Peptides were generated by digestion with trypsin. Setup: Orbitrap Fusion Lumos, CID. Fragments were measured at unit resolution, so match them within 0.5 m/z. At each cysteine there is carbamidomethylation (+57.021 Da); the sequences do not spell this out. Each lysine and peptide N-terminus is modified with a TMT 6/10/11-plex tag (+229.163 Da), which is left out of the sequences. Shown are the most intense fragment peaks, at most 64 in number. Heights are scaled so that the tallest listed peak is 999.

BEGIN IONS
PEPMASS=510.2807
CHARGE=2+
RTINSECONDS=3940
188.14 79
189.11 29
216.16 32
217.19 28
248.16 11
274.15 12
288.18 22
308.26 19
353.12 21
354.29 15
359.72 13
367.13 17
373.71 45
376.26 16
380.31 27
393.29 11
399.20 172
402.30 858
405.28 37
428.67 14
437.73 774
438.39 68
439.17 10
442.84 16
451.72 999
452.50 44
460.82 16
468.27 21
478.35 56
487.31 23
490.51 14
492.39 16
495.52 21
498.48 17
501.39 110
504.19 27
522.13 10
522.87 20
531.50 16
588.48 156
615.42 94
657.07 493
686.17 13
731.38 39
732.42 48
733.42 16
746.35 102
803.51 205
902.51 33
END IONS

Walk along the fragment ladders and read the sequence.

A precursor at m/z 510.2807 with charge 2+ means a neutral mass of 1018.547 Da.

Start at 1.007 (a proton) and follow the b series from the N-terminus:
b2 468.27: +467.26 = a gap that fits H + T, after taking off the terminal +229.16 (order open)
b3 615.42: +147.15 = F
b4 746.35: +130.93 = M
b5 803.51: +57.16 = G
b6 902.51: +99.00 = V
Delta mass, final b ion to full peptide (MH+ minus water): 99.03 = V

Partial sequence: {467.26}FMGVV.

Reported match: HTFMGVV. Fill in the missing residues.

467.26 = [+229.1629]-HT (calculated 467.270)
Whole peptide: calculated 1018.547 Da, measured 1018.547.

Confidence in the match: firm, 99%
Peak labels: 217.19 = y2 +VV, 405.28 = y4 +MG, 468.27 = b2 +HT, 615.42 = b3 +F, 746.35 = b4 +M, 373.71 = b4²⁺, 803.51 = b5 +G, 402.30 = b5²⁺, 902.51 = b6 +V, 451.72 = b6²⁺, 501.39 = prec-H2O²⁺